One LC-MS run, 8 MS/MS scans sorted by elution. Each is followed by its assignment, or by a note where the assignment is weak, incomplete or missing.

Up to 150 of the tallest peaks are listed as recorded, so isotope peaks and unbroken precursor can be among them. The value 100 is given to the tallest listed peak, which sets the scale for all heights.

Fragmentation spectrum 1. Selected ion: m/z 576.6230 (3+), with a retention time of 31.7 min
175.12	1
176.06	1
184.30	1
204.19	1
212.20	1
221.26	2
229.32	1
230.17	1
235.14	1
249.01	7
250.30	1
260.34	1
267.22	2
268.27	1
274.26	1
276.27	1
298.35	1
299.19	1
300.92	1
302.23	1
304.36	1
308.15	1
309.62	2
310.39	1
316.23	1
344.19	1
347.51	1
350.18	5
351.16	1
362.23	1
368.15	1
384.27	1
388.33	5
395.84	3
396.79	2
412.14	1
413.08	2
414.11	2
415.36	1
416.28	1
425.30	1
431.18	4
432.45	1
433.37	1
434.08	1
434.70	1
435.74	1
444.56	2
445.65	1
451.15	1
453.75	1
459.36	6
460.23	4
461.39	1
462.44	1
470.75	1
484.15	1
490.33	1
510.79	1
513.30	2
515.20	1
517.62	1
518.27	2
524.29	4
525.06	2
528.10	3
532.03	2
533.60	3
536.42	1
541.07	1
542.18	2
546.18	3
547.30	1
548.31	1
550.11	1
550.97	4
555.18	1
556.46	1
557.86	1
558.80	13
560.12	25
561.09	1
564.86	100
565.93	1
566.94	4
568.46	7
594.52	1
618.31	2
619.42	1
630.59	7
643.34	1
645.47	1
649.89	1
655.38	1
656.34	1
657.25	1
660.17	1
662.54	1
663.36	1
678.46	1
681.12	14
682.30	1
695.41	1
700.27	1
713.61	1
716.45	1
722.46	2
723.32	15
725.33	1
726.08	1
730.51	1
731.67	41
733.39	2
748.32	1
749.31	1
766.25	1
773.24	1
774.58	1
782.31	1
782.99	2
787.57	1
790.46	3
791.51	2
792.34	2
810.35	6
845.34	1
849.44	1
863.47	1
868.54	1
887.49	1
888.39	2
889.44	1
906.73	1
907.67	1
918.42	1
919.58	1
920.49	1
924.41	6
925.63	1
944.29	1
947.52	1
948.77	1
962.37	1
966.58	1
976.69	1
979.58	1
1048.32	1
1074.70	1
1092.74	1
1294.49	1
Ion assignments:
- y5, 618.31
- y7, 790.46
- y7^2, 395.84
- y8^2, 431.18
- y10^2, 524.29
- y12^2, 630.59
- y13^2, 681.12
- y14^2, 731.67
- b7, 810.35
- y11-18^2, 564.86
- y14-18^2, 722.46
- y14-17^2, 723.32
- b2-18, 249.01
- b7-18, 792.34
- y5 iso1, 619.42
Candidate sequences:
#1 EHTTIVEGAGDSDRIK	0.99

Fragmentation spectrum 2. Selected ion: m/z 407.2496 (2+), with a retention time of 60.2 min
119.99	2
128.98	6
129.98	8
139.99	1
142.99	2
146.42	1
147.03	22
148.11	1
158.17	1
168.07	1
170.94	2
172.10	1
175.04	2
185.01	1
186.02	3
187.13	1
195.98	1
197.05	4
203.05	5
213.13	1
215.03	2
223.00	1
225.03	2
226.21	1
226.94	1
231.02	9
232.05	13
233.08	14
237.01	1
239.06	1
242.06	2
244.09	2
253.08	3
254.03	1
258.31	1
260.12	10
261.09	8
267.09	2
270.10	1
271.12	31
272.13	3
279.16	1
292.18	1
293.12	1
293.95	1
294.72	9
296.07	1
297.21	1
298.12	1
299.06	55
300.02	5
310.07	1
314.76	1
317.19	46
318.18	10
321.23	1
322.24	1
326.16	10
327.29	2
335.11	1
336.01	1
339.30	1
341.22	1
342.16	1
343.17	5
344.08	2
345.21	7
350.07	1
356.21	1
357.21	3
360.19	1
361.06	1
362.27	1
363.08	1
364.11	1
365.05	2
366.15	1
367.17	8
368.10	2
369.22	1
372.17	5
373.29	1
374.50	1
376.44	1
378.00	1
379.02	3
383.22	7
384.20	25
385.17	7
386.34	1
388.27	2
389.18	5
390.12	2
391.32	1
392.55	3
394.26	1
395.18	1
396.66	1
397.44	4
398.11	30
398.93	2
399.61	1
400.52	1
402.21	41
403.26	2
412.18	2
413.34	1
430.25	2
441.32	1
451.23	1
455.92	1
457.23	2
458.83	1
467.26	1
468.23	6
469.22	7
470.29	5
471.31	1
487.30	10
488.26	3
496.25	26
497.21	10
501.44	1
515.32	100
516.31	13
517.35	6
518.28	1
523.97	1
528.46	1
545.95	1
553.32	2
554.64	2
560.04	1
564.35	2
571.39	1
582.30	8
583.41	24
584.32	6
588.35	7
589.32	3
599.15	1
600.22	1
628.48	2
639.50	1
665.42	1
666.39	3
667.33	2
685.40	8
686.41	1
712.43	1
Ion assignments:
- y1, 175.04
- y2, 232.05
- y3, 345.21
- y4, 402.21
- y5, 515.32
- y7, 685.40
- b2, 128.98
- b3, 186.02
- b4, 299.06
- b5, 412.18
- b6, 469.22
- b7, 582.30
- a5 or y4-18, 384.20
- parent-18^2, 398.11
- y4 iso1, 403.26
- b5 iso1, 413.34
- y5 iso1, 516.31
- y7 iso1, 686.41
Candidate sequences:
#1 GAGIIGIGR	0.99

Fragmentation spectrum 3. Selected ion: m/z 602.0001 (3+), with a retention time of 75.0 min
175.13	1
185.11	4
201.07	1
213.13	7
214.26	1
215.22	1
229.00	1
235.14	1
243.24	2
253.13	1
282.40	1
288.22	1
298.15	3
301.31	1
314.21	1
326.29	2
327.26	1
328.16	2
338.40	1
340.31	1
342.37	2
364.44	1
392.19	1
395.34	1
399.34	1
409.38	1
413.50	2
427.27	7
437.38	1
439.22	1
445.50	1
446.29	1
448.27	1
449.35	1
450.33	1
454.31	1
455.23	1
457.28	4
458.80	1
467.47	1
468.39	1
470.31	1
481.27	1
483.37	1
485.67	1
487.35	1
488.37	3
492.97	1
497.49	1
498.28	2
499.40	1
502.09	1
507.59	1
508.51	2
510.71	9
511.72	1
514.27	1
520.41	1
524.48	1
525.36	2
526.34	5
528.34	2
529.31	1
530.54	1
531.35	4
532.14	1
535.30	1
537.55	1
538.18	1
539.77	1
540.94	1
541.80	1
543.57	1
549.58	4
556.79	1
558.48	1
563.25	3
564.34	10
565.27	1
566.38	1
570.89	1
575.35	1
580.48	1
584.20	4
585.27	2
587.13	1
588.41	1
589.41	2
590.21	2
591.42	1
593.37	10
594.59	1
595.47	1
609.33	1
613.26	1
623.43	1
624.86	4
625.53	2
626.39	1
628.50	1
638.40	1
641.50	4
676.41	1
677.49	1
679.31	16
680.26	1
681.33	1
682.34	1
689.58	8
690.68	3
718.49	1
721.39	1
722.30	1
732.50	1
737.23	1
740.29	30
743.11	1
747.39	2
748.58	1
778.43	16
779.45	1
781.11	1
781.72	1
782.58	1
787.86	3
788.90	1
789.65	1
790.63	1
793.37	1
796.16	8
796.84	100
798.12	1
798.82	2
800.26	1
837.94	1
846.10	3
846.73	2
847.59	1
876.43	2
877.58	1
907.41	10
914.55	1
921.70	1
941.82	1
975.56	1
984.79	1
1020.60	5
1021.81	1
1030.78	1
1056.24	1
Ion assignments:
- y11^2, 624.86
- y12^2, 689.58
- y13^2, 740.29
- y14^2, 796.84
- y15^2, 846.10
- y15^3, 564.34
- b2, 213.13
- b4, 427.27
- a2, 185.11
- a3, 298.15
- a5, 528.34
Candidate sequences:
#1 LVITEAYVDEGPTLKR	0.90

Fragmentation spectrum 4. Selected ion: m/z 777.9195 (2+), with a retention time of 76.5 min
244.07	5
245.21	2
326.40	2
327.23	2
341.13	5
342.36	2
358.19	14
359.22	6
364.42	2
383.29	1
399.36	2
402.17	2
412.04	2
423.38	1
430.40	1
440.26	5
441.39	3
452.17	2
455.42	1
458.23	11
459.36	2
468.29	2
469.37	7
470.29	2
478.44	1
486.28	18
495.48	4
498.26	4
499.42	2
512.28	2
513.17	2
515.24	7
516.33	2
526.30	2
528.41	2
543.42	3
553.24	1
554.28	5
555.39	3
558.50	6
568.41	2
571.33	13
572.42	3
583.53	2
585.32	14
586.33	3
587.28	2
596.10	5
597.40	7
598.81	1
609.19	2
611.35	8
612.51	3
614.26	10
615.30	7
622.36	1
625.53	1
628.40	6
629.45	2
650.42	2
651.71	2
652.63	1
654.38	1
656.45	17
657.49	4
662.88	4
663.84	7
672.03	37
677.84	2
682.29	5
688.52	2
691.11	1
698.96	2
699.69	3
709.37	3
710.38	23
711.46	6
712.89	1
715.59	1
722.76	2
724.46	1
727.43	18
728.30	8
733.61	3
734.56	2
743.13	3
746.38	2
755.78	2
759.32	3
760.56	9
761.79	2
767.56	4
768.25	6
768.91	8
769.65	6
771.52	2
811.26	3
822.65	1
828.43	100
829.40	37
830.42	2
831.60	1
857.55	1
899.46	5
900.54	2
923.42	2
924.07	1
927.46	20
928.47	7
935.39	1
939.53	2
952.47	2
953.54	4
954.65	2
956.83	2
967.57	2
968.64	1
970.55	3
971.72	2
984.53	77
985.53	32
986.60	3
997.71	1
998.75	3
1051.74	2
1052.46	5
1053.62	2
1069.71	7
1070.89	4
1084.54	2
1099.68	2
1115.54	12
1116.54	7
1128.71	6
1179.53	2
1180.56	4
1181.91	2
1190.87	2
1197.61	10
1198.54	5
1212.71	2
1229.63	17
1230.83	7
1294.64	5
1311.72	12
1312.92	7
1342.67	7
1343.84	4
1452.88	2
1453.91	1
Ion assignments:
- y2, 244.07
- y3, 358.19
- y4, 486.28
- y5, 585.32
- y6, 656.45
- y8, 828.43
- y9, 927.46
- y10, 984.53
- y11, 1115.54
- y12, 1229.63
- y13, 1342.67
- y13^2, 672.03
- b4, 440.26
- b5, 571.33
- b6, 628.40
- b7, 727.43
- b9, 899.46
- b10, 970.55
- b11, 1069.71
- b12, 1197.61
- b13, 1311.72
- y5-17, 568.41
- y10-17, 967.57
- b5-17, 554.28
- b6-17, 611.35
- b7-18, 709.37
- b7-17, 710.38
- b10-18, 952.47
- b10-17, 953.54
- b11-17, 1052.46
- b12-17, 1180.56
- b13-17, 1294.64
- a5, 543.42
- b5 iso1, 572.42
- y5 iso1, 586.33
- b6-17 iso1, 612.51
- b6 iso1, 629.45
- y6 iso1, 657.49
- b7-17 iso1, 711.46
- b7 iso1, 728.30
- y8 iso1, 829.40
- b9 iso1, 900.54
- y9 iso1, 928.47
- b10-17 iso1, 954.65
- y10-17 iso1, 968.64
- b10 iso1, 971.72
- y10 iso1, 985.53
- b11-17 iso1, 1053.62
- b11 iso1, 1070.89
- y11 iso1, 1116.54
- b12 iso1, 1198.54
- y12 iso1, 1230.83
- y13 iso1, 1343.84
Candidate sequences:
#1 IVINMGVGDAVQNPK	0.99

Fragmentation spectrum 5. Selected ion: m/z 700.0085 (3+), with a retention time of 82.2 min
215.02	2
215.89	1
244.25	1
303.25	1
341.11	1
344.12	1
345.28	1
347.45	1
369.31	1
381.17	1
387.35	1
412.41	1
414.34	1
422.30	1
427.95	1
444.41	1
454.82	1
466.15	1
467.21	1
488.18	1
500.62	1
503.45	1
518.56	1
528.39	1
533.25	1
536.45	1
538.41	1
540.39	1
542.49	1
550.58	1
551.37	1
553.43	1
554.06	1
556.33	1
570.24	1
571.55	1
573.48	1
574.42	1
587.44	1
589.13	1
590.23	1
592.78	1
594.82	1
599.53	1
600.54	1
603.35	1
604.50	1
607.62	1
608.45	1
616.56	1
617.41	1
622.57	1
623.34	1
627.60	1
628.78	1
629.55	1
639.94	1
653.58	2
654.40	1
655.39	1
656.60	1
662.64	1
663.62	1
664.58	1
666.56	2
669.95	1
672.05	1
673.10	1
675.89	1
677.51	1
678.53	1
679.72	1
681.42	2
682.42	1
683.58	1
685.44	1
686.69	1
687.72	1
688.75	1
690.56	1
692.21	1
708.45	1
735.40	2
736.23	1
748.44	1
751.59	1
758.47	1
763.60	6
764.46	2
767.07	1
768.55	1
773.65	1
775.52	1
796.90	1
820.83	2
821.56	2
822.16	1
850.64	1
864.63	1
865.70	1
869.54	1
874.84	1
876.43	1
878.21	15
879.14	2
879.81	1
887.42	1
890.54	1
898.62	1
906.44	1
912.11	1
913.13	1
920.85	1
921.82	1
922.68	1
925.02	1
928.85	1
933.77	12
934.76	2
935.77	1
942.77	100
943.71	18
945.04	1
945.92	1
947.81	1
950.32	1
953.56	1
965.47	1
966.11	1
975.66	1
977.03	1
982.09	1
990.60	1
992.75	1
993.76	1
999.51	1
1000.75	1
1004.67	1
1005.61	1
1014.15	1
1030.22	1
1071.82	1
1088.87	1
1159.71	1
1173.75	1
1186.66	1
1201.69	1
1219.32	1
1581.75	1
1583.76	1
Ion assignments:
- y13^2, 763.60
- y14^2, 820.83
- y15^2, 878.21
- y16^2, 942.77
- y16-18^2, 933.77
Candidate sequences:
#1 TIENDGYEAIQLGFEDKR	0.90

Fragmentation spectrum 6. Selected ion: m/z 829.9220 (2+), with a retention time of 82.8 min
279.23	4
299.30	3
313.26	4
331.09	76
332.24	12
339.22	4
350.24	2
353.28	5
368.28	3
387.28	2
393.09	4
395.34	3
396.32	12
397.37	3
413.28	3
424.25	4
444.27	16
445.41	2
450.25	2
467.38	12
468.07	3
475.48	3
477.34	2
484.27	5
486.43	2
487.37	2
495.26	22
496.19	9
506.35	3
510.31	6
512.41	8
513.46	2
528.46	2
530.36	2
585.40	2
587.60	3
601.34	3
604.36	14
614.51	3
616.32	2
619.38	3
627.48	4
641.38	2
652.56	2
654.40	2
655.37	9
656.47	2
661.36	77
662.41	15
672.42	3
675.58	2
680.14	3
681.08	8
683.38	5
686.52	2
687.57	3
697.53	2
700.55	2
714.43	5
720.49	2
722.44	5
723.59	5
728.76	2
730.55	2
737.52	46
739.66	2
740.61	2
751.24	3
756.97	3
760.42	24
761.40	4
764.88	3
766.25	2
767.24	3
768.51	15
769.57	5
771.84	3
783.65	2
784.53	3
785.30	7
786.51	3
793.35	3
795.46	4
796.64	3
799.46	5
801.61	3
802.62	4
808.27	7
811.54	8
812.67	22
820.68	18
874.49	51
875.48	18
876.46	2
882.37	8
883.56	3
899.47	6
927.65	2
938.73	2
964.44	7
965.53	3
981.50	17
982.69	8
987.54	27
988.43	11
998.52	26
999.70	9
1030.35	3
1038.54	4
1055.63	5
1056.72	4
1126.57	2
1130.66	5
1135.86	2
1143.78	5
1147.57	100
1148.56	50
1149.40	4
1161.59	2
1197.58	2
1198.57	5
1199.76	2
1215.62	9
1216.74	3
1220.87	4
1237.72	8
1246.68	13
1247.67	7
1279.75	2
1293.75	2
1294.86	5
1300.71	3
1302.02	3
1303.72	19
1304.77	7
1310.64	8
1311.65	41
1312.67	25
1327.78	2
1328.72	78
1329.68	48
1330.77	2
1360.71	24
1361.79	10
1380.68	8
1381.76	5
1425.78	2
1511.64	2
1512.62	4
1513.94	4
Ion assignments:
- y3, 331.09
- y4, 444.27
- y5, 604.36
- y6, 661.36
- y7, 760.42
- y8, 874.49
- y9, 987.54
- y10, 1147.57
- y11, 1246.68
- y12, 1303.72
- y13, 1360.71
- y13^2, 681.08
- y14^2, 737.52
- b3, 299.30
- b5, 413.28
- b6, 512.41
- b7, 672.42
- b9, 899.47
- b10, 998.52
- b11, 1055.63
- b12, 1215.62
- b13, 1328.72
- b14, 1425.78
- y3-18, 313.26
- b4-17, 339.22
- b5-17, 396.32
- b6-17, 495.26
- b7-18, 654.40
- b7-17, 655.37
- b9-17, 882.37
- b10-17, 981.50
- b11-17, 1038.54
- b12-18, 1197.58
- b12-17, 1198.57
- b13-18, 1310.64
- b13-17, 1311.65
- a6, 484.27
- b5-17 iso1, 397.37
- y4 iso1, 445.41
- b6-17 iso1, 496.19
- b6 iso1, 513.46
- b7-17 iso1, 656.47
- y6 iso1, 662.41
- y7 iso1, 761.40
- y8 iso1, 875.48
- b9-17 iso1, 883.56
- b10-17 iso1, 982.69
- y9 iso1, 988.43
- b10 iso1, 999.70
- y10 iso1, 1148.56
- b12-17 iso1, 1199.76
- b12 iso1, 1216.74
- y11 iso1, 1247.67
- y12 iso1, 1304.77
- b13-17 iso1, 1312.67
- b13 iso1, 1329.68
- y13 iso1, 1361.79
Candidate sequences:
#1 ANLGGVC[+57.0215]LNVGC[+57.0215]IPSK	0.99

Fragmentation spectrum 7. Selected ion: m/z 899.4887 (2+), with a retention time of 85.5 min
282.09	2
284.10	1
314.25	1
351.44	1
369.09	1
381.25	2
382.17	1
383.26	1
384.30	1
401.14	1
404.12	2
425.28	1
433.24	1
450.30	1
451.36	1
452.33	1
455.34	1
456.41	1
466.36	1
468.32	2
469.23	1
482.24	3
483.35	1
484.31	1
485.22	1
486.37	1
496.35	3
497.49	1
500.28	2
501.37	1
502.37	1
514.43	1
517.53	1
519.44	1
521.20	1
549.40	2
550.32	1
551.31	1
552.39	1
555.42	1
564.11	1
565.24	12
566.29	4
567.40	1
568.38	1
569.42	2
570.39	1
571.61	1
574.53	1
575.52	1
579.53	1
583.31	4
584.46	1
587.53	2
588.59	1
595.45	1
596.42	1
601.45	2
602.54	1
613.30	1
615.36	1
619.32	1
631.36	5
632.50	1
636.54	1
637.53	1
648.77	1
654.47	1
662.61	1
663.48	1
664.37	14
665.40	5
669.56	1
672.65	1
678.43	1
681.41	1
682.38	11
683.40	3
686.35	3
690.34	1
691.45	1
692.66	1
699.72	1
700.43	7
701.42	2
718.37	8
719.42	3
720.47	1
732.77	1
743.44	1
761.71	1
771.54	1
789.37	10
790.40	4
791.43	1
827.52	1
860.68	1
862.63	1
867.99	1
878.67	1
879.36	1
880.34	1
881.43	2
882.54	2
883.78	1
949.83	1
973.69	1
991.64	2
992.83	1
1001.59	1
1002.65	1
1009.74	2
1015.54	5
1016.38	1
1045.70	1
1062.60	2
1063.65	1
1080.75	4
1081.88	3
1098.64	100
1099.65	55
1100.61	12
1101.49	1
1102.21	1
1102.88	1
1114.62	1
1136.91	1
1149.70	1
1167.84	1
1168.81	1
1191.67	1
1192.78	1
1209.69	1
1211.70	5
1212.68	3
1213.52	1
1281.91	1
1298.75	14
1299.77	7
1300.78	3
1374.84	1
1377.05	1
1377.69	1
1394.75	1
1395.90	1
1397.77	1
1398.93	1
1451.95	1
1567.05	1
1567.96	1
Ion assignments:
- y7, 631.36
- y8, 718.37
- y9, 789.37
- y12, 1098.64
- y13, 1211.70
- y14, 1298.75
- b7, 700.43
- b11, 1080.75
- b5-18, 482.24
- b6-18, 569.42
- b7-18, 682.38
- b10-18, 991.64
- b5-18 iso1, 483.35
- b6-18 iso1, 570.39
- y7 iso1, 632.50
- b7 iso1, 701.42
- y8 iso1, 719.42
- y9 iso1, 790.40
- b10-18 iso1, 992.83
- b11 iso1, 1081.88
- y12 iso1, 1099.65
- y13 iso1, 1212.68
- y14 iso1, 1299.77
Candidate sequences:
#1 VVDSVSIPVIASGGIGDGR	0.99

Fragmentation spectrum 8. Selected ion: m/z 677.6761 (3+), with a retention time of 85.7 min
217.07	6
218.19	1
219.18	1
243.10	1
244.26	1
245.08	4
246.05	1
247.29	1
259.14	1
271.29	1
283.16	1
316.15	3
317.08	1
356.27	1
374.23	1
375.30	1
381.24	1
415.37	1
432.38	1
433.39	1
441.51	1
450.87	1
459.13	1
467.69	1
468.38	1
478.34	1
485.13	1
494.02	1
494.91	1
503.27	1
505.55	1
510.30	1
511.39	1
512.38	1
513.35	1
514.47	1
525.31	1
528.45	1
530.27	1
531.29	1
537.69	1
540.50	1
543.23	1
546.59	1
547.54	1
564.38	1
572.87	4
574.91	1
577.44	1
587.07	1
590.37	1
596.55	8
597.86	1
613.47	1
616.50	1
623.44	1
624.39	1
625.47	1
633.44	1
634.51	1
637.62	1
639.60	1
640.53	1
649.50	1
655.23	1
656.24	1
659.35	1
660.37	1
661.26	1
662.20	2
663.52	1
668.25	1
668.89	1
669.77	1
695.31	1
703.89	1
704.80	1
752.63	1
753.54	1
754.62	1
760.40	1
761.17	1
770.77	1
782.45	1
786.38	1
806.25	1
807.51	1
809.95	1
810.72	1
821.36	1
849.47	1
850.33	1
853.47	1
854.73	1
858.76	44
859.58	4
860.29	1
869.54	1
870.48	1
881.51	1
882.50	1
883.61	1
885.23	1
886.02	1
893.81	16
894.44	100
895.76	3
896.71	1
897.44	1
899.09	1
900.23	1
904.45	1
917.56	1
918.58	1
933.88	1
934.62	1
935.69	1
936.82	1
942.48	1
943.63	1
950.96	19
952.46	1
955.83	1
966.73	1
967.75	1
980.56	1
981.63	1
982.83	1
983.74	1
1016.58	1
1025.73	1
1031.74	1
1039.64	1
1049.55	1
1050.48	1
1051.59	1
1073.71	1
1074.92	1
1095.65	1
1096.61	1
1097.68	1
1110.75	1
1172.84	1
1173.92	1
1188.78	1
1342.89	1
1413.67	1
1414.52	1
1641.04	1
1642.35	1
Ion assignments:
- y15^2, 858.76
- y15^3, 572.87
- y16^2, 894.44
- y16^3, 596.55
- y17^2, 950.96
- b2, 245.08
- b3, 316.15
- a2, 217.07
Candidate sequences:
#1 MIAPVLEEVDQEMGDKVK	0.60
#2 none of these	0.40

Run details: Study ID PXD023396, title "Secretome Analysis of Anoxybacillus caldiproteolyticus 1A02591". The material is from Thermaerobacillus caldiproteolyticus. Secreted proteases of a thermophilic deep-sea hydrothermal vent bacterium were surveyed to understand its role in organic nitrogen degradation. The strain was grown in casein medium and the culture supernatant proteome was analysed in a single run. Sample conditions: strain: 1A02591; material: culture supernatant (secretome); medium: casein medium (0.3% casein, 0.2% yeast extract, artificial seawater, pH 7.5); time: 12 h growth at 55°C; extract: TCA/acetone precipitated proteins, trypsin digest; genome: JAEILW000000000. The peptides result from digestion with trypsin. Mass spectrometer LTQ Orbitrap Elite, fragmentation CID. The fragment scans are low resolution (about ±0.5 m/z).